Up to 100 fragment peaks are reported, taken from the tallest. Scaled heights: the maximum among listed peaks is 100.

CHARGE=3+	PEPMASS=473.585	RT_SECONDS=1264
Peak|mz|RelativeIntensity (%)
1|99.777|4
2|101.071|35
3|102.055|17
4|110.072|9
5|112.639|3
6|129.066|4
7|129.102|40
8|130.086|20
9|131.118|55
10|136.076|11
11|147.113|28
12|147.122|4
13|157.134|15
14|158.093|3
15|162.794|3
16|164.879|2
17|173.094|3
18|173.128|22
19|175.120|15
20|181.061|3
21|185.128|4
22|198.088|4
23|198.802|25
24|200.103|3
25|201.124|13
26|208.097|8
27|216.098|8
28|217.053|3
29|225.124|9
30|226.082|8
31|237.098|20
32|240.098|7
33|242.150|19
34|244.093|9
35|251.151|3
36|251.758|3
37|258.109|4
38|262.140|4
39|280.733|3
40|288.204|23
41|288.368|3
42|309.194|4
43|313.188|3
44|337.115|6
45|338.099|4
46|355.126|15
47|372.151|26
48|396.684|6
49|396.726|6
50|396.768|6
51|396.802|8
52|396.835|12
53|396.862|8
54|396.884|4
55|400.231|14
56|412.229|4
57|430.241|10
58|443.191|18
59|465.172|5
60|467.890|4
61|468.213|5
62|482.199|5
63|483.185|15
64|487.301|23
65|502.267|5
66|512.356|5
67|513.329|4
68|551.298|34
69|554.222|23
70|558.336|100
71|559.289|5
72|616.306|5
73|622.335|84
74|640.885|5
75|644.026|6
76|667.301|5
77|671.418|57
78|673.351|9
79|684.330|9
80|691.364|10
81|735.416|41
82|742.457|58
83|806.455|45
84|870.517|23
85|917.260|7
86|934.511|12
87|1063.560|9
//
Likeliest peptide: LQNEQAIATM(ox)RK
Match confidence: 99%
Modifications: oxidation on M10
Matched intensity: 58%
Bonds covered: 8 of 11
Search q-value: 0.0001
Neutral mass: 1417.733 Da
Order not fixed by the main ion series: L1-Q2, T9-R11
Peak annotations: 147.113 (y1); 551.298 (y4); 622.335 (y5); 735.416 (y6); 806.455 (y7); 934.511 (y8); 1063.560 (y9); 242.150 (b2); 684.330 (b6); 129.102 (y1-H2O); 130.086 (y1-NH3); 487.301 (y4-CH4SO); 558.336 (y5-CH4SO); 671.418 (y6-CH4SO); 742.457 (y7-CH4SO); 870.517 (y8-CH4SO); 225.124 (b2-NH3); 468.213 (b4-NH3); 667.301 (b6-NH3); 313.188 (internal QAI); 372.151 (internal QNE); 443.191 (internal NEQA); 101.071 (immonium Q); 102.055 (immonium E)

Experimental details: The sample under study is from Schistosoma mansoni. Recorded for this sample: material: esophageal fragment; time: adult, 45 days after mouse infection. Enzymatic digestion was performed using trypsin.